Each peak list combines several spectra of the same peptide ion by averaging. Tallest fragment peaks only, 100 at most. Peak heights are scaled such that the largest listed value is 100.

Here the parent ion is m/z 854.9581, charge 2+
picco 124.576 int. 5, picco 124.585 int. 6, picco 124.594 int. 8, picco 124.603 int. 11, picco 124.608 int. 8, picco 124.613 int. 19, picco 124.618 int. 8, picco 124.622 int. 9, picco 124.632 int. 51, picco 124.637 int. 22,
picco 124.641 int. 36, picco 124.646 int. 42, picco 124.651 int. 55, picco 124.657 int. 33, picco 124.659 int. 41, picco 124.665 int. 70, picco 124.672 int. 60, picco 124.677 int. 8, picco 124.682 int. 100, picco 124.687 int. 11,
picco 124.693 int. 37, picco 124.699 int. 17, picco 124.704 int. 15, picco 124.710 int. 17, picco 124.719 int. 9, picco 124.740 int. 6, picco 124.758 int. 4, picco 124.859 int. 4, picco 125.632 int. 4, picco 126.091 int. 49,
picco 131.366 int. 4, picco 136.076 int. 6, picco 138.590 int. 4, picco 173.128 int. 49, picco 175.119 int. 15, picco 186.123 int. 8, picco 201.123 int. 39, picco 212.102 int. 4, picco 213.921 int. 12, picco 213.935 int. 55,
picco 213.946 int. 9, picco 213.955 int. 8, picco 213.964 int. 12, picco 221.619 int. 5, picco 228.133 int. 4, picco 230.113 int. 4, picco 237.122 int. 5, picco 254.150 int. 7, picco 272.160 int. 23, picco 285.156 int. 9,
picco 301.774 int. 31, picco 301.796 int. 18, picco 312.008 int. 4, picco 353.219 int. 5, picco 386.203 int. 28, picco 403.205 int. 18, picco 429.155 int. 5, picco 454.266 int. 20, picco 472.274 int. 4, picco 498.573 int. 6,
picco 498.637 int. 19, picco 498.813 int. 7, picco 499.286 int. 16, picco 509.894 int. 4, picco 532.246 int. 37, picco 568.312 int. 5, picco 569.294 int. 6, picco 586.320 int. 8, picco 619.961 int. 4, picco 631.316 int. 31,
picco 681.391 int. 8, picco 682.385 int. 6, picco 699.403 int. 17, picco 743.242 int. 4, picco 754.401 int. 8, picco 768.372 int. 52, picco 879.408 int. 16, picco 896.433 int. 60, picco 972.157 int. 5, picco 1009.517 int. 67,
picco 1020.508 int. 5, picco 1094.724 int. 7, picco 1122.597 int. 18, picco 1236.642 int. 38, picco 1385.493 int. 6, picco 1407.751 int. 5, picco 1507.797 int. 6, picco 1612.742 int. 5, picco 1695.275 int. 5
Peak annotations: y1 175.119; y3 403.205; y4 532.246; y5 631.316; y6 768.372; y7 896.433; y8 1009.517; y9 1122.597; y10 1236.642; y11 1407.751; b2 201.123; y7-NH3 879.408; b6-H2O 682.385; a2 173.128
Shortlist:
1) TVTK[Carbamyl]NIIQHVENNR (confidence 0.99)
PTMs: carbamylation on K4
Calculated mass: 1707.9016 Da
Cleavages seen: 11 of 13
Organism: Escherichia coli

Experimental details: Sampled organism(s): Escherichia coli. Fragmentation = HCD.